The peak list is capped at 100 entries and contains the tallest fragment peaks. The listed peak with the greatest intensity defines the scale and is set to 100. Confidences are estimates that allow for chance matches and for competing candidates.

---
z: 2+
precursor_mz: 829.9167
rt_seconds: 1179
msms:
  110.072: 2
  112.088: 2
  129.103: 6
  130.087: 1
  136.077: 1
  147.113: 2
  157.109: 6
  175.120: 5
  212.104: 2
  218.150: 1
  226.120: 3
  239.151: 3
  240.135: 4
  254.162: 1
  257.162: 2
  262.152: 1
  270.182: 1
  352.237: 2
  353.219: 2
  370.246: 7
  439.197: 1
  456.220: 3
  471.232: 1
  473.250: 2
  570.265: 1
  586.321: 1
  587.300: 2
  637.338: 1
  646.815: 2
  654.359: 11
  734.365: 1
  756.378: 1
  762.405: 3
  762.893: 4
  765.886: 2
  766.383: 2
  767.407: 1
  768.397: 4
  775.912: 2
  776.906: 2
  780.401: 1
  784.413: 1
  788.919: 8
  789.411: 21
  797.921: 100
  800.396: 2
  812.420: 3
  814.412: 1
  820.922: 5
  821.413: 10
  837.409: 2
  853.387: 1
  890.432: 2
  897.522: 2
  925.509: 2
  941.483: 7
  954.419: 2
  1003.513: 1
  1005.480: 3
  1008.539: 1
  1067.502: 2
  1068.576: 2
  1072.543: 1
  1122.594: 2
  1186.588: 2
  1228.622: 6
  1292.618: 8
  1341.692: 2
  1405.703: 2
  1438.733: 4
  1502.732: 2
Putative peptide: RPITADSALM(ox)NPNSR
Reliability: 50%
Competing matches: RPITADSAIM(ox)NPNSR 50%
I/L variants: identical fragment masses.
Observed mass: 1657.819 Da
Assigned peaks, taking the likeliest candidate: y1 +R at 175.12; y2 +S at 262.15; y4 +PN at 473.25; y5 +N at 587.30; y9 at 1005.48; y14 at 1502.73; b2 +RP at 254.16; b6 at 654.36; b8 +SA at 812.42; b9 +L at 925.51; b10 +M(ox) at 1072.54; b11 +N at 1186.59; y1-H2O at 157.11; y4-NH3 at 456.22; y5-NH3 at 570.27; y9-CH4SO at 941.48; y14-CH4SO at 1438.73; b6-NH3 at 637.34; b11-CH4SO at 1122.59; a9 at 897.52; precursor-CH4SO(2+) at 797.92; precursor-H2O(2+) at 820.92; precursor-NH3(2+) at 821.41; immonium R-NH3 at 112.09

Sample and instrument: Cleavage enzyme: trypsin. Ion dissociation was performed by HCD.